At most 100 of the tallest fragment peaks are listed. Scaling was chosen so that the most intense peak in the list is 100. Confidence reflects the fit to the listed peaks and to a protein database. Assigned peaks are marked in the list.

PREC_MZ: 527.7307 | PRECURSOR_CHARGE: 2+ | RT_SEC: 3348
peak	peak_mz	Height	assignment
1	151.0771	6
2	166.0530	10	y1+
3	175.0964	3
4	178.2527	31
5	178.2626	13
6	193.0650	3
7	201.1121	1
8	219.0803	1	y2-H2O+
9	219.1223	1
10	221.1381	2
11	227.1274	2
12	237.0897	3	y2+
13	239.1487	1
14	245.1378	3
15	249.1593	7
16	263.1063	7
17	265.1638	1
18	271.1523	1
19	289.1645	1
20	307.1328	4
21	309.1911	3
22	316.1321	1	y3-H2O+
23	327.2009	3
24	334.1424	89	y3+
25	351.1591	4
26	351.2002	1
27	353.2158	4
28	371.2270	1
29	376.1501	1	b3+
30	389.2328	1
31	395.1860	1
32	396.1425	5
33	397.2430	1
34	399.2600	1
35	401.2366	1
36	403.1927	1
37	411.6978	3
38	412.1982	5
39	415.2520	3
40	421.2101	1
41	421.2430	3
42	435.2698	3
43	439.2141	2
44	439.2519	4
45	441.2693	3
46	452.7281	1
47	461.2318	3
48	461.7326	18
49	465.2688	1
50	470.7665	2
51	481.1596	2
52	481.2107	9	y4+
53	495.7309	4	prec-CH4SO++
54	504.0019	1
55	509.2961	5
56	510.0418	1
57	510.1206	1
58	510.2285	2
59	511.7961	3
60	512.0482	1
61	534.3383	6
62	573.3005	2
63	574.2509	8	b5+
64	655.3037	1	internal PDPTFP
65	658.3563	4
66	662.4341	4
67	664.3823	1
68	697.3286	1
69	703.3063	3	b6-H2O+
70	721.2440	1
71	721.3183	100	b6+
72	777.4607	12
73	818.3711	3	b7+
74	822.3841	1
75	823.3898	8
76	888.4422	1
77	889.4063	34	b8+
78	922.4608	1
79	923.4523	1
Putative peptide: YPDPTFPAM(ox)
Estimated probability: 99%
Modifications: oxidation on M9 | Theoretical neutral mass: 1053.4477 Da | Mass error: -0.8 ppm | From protein: Eomesodermin homolog (EOMES, O95936) | Residues: 564-572

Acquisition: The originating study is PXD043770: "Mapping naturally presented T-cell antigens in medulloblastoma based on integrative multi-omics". Sample source (organism): Homo sapiens. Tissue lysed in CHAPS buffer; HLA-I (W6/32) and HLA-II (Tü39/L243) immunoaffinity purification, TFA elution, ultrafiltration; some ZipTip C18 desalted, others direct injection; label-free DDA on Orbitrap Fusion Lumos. The workflow contained no protease digestion step. Spectra were recorded on Orbitrap Fusion Lumos using CID fragmentation.